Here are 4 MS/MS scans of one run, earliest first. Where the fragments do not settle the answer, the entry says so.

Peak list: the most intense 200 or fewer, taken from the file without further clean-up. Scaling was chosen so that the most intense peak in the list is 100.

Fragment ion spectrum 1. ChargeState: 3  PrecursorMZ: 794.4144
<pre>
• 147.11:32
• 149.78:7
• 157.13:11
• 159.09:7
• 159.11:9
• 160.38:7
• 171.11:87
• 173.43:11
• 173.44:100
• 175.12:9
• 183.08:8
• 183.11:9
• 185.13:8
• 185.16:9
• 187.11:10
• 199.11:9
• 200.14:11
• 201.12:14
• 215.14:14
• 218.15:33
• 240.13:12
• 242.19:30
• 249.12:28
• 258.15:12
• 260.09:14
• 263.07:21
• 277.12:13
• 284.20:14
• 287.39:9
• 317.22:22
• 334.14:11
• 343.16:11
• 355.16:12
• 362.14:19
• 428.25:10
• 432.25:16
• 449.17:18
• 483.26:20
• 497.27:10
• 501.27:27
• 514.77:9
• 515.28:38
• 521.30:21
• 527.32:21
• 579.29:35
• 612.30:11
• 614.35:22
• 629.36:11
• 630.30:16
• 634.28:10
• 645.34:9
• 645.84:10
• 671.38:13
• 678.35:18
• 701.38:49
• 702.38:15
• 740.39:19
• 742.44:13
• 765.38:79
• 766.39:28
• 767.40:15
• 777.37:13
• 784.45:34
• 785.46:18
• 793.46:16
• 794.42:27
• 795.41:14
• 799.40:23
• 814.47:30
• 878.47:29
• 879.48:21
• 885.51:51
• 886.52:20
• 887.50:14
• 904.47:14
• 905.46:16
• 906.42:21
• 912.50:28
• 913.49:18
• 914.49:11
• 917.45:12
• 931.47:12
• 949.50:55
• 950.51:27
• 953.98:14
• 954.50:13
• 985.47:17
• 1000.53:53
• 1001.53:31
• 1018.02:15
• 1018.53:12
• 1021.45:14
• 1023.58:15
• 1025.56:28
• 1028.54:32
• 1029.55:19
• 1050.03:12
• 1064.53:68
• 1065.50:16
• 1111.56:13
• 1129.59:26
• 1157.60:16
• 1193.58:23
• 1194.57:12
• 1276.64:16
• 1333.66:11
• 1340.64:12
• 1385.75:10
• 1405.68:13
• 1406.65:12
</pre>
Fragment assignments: 171.11 [b2] | 765.38 [y7] | 1064.53 [y10] | 949.50 [y9] | 1000.53 [y10-CH4SO] | 885.51 [y9-CH4SO] | 515.28 [y5-CH4SO] | 579.29 [y5] | 784.45 [b8] | 218.15 [y2] | 147.11 [y1] | 1001.53 [y10-CH4SO M+1] | 814.47 [y8-CH4SO] | 878.47 [y8] | 950.51 [y9 M+1] | 1193.58 [y11] | 799.40 [y14²⁺] | 614.35 [y6-CH4SO] | 317.22 [y3] | 521.30 [b10²⁺] | 879.48 [y8 M+1] | 527.32 [b5] | 886.52 [y9-CH4SO M+1] | 362.14 [int(VM[+15.9949]D)] | 785.46 [b8 M+1] | 449.17 [int(SVM[+15.9949]D)] | 678.35 [y6] | 985.47 [y18²⁺] | 432.25 [y4] | 1276.64 [y12-CH4SO] | 1023.58 [b10-H2O] | 767.40 [y14-CH4SO²⁺] | 201.12 [y2-NH3] | 260.09 [int(DGS)] | 284.20 [b3] | 1405.68 [y13-CH4SO] | 671.38 [b7] | 258.15 [int(GSI)] | 1340.64 [y12] | 240.13 [int(GSI-H2O)] | 334.14 [int(SVM[+15.9949])] | 200.14 [y2-H2O] | 428.25 [int(ALKD)] | 159.11 [y3²⁺]
Top candidate: VALKDGSIKEFEN[+0.9840]AISVM[+15.9949]DVAK (confidence 99%)
Precursor error: +0.8 ppm | Cleavages seen: 18 of 21 | Protein match: Threonine--tRNA ligase (thrS, Q189B8)

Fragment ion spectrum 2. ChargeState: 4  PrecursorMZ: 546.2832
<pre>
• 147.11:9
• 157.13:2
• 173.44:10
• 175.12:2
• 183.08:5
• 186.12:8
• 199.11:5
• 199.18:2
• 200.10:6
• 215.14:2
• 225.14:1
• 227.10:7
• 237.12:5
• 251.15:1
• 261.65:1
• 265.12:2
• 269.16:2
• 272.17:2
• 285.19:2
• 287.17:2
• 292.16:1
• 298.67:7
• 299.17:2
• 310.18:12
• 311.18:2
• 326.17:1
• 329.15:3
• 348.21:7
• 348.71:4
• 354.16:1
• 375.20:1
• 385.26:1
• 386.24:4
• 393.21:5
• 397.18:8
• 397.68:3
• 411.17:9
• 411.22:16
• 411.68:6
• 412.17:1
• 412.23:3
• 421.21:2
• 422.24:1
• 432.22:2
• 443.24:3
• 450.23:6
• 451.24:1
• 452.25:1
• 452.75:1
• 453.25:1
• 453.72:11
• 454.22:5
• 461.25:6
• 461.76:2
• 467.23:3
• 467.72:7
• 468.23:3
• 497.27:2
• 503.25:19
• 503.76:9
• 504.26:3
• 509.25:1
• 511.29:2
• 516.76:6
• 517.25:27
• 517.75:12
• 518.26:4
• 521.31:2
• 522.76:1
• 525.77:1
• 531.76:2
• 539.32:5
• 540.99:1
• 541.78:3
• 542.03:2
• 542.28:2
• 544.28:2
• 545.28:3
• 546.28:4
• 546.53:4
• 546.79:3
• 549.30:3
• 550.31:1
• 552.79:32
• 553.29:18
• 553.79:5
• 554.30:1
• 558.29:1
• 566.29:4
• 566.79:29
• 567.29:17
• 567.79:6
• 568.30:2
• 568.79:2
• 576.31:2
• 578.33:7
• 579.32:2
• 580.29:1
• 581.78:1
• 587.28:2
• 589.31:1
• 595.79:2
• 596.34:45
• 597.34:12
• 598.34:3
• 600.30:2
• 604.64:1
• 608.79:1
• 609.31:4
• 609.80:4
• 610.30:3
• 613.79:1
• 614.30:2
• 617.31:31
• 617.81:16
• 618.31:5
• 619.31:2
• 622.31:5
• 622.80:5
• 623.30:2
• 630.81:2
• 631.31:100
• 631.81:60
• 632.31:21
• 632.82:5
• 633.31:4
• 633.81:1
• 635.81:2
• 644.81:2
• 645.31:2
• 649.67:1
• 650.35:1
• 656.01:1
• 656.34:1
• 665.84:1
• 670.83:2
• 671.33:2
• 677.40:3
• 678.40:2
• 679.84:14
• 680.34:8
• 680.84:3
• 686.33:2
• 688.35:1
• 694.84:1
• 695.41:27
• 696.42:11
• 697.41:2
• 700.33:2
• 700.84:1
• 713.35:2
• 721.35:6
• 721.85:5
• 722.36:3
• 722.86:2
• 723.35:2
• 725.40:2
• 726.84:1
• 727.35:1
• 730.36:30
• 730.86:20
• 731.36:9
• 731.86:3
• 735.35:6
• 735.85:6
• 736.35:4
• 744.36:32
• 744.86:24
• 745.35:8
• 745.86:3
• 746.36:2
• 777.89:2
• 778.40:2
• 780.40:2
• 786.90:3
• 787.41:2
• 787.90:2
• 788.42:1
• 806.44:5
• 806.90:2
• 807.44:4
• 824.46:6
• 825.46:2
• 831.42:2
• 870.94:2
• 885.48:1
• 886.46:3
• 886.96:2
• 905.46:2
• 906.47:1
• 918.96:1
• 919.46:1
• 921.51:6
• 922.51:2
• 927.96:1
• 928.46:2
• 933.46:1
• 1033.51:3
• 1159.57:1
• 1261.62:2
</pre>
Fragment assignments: no assignments
Top candidate: not identified

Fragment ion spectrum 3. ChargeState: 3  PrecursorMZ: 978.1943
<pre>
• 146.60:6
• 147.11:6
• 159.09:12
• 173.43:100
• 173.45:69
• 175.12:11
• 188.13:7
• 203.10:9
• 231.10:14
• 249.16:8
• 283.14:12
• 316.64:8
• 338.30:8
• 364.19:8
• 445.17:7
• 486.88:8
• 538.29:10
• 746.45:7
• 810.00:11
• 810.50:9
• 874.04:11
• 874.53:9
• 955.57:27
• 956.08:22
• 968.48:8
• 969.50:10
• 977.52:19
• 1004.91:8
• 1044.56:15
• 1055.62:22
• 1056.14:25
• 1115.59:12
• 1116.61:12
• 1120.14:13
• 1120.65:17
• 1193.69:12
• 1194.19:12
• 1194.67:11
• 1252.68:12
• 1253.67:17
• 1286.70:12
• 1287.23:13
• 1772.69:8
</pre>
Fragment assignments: 955.57 [y16²⁺] | 1055.62 [y18²⁺] | 1120.65 [y19²⁺ M+1] | 231.10 [b2] | 1120.14 [y19²⁺] | 1193.69 [y10] | 1286.70 [y22²⁺] | 874.04 [y15²⁺] | 175.12 [y1] | 810.00 [y14²⁺] | 203.10 [a2] | 810.50 [y14²⁺ M+1] | 364.19 [int(SIY)]
Top candidate: TEEGEFESIYKLNVVQIPTNRPVIR selected as M+1 (confidence 90%)
Cleavages seen: 9 of 24 | Protein match: Protein translocase subunit SecA 2 (secA2, Q183M9)

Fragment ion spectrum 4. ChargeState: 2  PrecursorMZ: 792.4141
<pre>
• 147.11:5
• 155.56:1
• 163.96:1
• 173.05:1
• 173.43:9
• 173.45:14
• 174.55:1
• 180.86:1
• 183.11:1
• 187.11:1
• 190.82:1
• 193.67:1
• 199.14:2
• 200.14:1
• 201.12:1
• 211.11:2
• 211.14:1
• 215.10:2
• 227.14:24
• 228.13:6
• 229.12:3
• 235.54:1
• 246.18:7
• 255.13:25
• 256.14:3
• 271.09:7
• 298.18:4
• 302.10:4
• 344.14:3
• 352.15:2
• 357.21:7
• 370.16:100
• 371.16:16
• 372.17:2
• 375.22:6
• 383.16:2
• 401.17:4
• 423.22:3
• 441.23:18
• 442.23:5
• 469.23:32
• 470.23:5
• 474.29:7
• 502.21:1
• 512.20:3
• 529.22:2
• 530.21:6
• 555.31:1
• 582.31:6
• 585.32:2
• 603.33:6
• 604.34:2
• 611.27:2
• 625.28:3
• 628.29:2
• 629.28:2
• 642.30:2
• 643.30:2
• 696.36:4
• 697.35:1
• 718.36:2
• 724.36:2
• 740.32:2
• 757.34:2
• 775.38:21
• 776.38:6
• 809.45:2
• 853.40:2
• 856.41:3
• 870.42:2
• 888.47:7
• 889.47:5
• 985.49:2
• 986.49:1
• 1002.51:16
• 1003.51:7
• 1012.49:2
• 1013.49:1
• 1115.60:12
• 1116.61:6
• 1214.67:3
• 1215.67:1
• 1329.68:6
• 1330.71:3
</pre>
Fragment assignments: 370.16 [b3] | 469.23 [b4] | 255.13 [b2] | 227.14 [a2] | 775.38 [y7] | 441.23 [a4] | 371.16 [b3 M+1] | 1002.51 [y9] | 1115.60 [y10] | 246.18 [y2] | 357.21 [y3-H2O] | 888.47 [y8] | 1003.51 [y9 M+1] | 474.29 [y4] | 582.31 [b5] | 1116.61 [y10 M+1] | 603.33 [y5] | 776.38 [y7 M+1] | 375.22 [y3] | 1329.68 [y12] | 228.13 [int(LN)] | 442.23 [a4 M+1] | 147.11 [y1] | 470.23 [b4 M+1] | 889.47 [y8 M+1] | 302.10 [int(GDE)] | 401.17 [int(GDEV)] | 696.36 [b6] | 344.14 [int(EDV)] | 229.12 [int(EV)] | 1214.67 [y11] | 256.14 [b2 M+1] | 718.36 [y6] | 985.49 [y9-NH3] | 215.10 [int(DV)] | 211.11 [int(EV-H2O)] | 372.17 [b3 M+2] | 604.34 [y5 M+1] | 352.15 [b3-H2O] | 585.32 [y5-H2O] | 1215.67 [y11 M+1] | 986.49 [y9-NH3 M+1] | 201.12 [int(EV-CO)] | 187.11 [int(DV-CO)] | 200.14 [int(LN-CO)] | 173.05 [int(GD)]
Top candidate: [+26.0157]-VEDVLNIGDEVEVK (confidence 85%); anything else (confidence 15%)
Precursor error: +2.9 ppm | Cleavages seen: 12 of 13 | Protein match: Polyribonucleotide nucleotidyltransferase (pnp, Q18BI4)

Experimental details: Organism: Clostridioides difficile 630. RNA-binding proteins of Clostridium difficile strain 630 were captured from cell lysate with biotinylated bait RNAs on streptavidin beads and identified by mass spectrometry. Experimental condition: strain: 630; material: cell lysate; extract: RNA-bait pull-down eluate (streptavidin beads). The digestion used trypsin. Measured on Orbitrap Fusion (HCD).